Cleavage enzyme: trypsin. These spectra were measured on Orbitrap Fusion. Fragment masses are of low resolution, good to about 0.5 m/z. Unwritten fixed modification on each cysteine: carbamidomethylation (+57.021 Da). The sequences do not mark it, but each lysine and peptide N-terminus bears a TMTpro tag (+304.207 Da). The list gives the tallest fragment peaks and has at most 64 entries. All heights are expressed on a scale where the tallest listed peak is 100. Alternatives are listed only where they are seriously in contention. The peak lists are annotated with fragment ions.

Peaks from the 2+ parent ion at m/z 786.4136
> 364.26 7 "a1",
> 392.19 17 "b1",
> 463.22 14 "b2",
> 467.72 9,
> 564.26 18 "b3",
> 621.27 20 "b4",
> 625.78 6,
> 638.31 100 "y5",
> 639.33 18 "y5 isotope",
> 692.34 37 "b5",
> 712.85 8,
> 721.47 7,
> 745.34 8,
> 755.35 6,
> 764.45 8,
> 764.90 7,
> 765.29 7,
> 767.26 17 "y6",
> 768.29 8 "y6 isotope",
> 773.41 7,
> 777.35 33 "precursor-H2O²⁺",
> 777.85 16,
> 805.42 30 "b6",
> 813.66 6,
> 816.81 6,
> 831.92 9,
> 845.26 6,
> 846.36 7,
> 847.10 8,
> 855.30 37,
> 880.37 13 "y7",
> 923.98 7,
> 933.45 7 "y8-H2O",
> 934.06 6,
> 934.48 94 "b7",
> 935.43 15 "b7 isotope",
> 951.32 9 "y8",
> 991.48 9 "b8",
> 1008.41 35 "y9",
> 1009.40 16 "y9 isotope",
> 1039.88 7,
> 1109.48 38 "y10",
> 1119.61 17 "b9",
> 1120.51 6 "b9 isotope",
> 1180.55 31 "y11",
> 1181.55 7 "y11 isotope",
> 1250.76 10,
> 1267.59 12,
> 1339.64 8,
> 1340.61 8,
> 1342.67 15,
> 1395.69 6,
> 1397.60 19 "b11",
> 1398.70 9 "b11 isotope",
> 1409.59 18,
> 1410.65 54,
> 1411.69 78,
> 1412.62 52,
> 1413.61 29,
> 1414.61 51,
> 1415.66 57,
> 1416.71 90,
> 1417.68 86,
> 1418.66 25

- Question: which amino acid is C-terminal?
  Arginine, symbol R.

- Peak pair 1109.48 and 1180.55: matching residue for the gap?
  The match is alanine (A): gap 71.07, residue mass 71.04.

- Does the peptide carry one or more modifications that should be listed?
  The answer is no.

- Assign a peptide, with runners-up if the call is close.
  SATGALEGQMFR
Confidence: near certain, 99%
Other candidates: n/a

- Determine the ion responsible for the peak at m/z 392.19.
  The m/z 392.19 peak is b1, meaning the first residue (S), charge 1+.

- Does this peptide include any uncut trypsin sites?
  There are none.

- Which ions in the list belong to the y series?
  y5, y6, y7, y8, y9, y10 and y11.

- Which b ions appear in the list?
  b1, b2, b3, b4, b5, b6, b7, b8, b9 and b11.